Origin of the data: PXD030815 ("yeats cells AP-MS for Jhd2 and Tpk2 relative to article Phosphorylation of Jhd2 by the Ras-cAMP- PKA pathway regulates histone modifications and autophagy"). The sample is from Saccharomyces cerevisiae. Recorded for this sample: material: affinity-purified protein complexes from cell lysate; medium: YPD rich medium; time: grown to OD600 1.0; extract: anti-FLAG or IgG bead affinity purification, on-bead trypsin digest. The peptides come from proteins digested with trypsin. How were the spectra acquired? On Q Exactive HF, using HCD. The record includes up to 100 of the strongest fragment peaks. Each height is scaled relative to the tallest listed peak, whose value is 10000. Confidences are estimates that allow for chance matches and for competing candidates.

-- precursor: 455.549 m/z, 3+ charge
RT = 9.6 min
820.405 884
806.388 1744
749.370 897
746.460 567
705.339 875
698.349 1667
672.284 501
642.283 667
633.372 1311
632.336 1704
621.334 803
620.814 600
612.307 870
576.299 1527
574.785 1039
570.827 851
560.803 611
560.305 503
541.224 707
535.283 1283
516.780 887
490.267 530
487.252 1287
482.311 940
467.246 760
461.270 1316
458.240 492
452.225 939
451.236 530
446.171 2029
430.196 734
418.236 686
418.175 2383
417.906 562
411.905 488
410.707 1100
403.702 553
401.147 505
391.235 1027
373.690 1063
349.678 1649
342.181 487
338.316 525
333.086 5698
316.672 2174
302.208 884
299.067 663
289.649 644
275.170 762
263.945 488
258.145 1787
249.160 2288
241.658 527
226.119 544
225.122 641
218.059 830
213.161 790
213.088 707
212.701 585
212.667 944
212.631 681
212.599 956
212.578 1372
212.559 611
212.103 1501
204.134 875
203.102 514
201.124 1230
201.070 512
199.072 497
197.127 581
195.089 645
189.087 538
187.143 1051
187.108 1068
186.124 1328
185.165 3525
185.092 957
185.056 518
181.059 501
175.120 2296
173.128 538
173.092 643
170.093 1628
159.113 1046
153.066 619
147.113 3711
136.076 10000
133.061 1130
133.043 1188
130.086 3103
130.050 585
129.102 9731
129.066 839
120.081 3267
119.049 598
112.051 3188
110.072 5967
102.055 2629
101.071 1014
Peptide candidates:
  C(+57.02)GDIITEDGKEK: very high
Chemical formula: C55H93N15O23S; Backbone bonds with an ion: 8 of 11; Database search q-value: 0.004; From protein: Eukaryotic peptide chain release factor subunit 1 (SUP45, P12385); Residues: 94-105; Species: Saccharomyces cerevisiae; Neutral mass: 1363.625 Da; Order not shown by the fragments: C1-G2, G9-E11
Annotated peaks: 102.055 is Imm-E, 129.102 is y1-H2O, 130.086 is y1-NH3, 133.043 is a1, 147.113 is y1, 218.059 is b2, 258.145 is y2-H2O, 333.086 is b3, 403.702 is y7^2, 418.175 is a4, 446.171 is b4, 451.236 is y8-H2O^2, 461.270 is y4, 516.780 is y9^2, 576.299 is y5, 642.283 is b6-H2O, 705.339 is y6, 806.388 is y7